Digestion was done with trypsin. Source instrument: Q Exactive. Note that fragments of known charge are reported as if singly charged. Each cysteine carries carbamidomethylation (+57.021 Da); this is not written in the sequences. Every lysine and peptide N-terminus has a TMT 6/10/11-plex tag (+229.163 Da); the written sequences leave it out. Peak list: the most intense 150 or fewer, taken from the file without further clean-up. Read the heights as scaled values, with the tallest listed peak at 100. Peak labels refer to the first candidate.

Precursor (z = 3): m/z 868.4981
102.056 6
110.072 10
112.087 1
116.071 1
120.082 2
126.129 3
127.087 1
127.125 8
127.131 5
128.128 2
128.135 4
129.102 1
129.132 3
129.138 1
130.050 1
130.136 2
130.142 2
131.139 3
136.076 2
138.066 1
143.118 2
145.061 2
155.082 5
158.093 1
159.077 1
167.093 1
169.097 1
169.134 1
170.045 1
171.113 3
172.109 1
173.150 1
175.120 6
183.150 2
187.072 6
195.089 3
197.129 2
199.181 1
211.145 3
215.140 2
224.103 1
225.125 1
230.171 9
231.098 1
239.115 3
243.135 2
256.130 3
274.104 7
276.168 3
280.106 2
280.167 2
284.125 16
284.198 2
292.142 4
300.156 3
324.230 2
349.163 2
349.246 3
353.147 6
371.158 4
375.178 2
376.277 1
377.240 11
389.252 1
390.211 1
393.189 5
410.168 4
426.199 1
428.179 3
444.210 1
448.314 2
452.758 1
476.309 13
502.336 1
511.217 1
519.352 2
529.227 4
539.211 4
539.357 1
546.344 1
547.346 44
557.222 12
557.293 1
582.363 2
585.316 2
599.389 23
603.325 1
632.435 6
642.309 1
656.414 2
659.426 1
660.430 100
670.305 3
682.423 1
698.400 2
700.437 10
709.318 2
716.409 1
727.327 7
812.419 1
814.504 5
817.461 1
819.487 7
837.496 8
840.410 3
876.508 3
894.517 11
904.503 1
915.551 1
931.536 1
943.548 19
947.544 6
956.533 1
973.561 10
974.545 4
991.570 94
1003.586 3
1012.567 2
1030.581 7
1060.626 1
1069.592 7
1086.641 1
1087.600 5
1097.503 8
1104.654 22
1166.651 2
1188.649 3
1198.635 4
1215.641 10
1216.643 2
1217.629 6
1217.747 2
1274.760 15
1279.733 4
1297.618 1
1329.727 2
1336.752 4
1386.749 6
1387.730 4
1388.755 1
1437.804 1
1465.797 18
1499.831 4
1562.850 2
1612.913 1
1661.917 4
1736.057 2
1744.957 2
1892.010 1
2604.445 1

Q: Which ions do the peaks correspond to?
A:
* 175.120 = y1
* 276.168 = y2
* 389.252 = y3
* 502.336 = y4
* 599.389 = y5
* 700.437 = y6
* 837.496 = y7
* 894.517 = y8
* 991.570 = y9
* 1104.654 = y10
* 1217.747 = y11
* 1274.760 = y12
* 377.240 = b1
* 476.309 = b2
* 547.346 = b3
* 660.430 = b4
* 814.504 = b6
* 943.548 = b7
* 1030.581 = b8
* 1087.600 = b9
* 1329.727 = b11
* 1386.749 = b12
* 1499.831 = b13
* 1612.913 = b14
* 158.093 = y1-NH3
* 582.363 = y5-NH3
* 682.423 = y6-H2O
* 819.487 = y7-H2O
* 876.508 = y8-H2O
* 973.561 = y9-H2O
* 974.545 = y9-NH3
* 1086.641 = y10-H2O
* 1012.567 = b8-H2O
* 1069.592 = b9-H2O
* 1198.635 = b10-H2O
* 349.246 = a1
* 448.314 = a2
* 519.352 = a3
* 632.435 = a4
* 915.551 = a7
* 127.087 = int(PG-CO)
* 143.118 = int(VA-CO)
* 145.061 = int(SG)
* 155.082 = int(PG)
* 159.077 = int(GE-CO)
* 167.093 = int(GH-CO)
* 171.113 = int(VA)
* 183.150 = int(LP-CO)
* 187.072 = int(GE)
* 195.089 = int(GH)
* 197.129 = int(IT-H2O)
* 211.145 = int(LP)
* 215.140 = int(IT)
* 225.125 = int(EL-H2O)
* 239.115 = int(HT)
* 243.135 = int(EL)
* 274.104 = int(GES)
* 284.125 = int(PGE)
* 284.198 = int(VAL)
* 292.142 = int(PGH)
* 300.156 = int(GEL)
* 324.230 = int(ILP)
* 371.158 = int(PGES)
* 393.189 = int(PGHT)
* 428.179 = int(PGESG)
* 557.222 = int(PGESGE)
* 603.325 = int(PGHTPL)
* 102.056 = Imm-E
* 110.072 = Imm-H
* 112.087 = Imm-R-NH3
* 120.082 = Imm-F
* 230.171 = intact tag
* 126.129 = reporter
* 127.125 = reporter
* 127.131 = reporter
* 128.128 = reporter
* 128.135 = reporter
* 129.132 = reporter
* 129.138 = reporter
* 130.136 = reporter
* 130.142 = reporter
* 131.139 = reporter

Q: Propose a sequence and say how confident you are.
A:
1. FVALPGESGELGILPGHTPLITR, secure

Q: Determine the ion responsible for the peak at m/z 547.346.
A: m/z 547.346 corresponds to b3, i.e. the first 3 residues (FVA), charge 1+.

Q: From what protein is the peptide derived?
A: ATP synthase epsilon chain (atpC, Q0K5M8), residues 22 to 44.

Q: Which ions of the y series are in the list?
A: y1, y2, y3, y4, y5, y6, y7, y8, y9, y10, y11 and y12.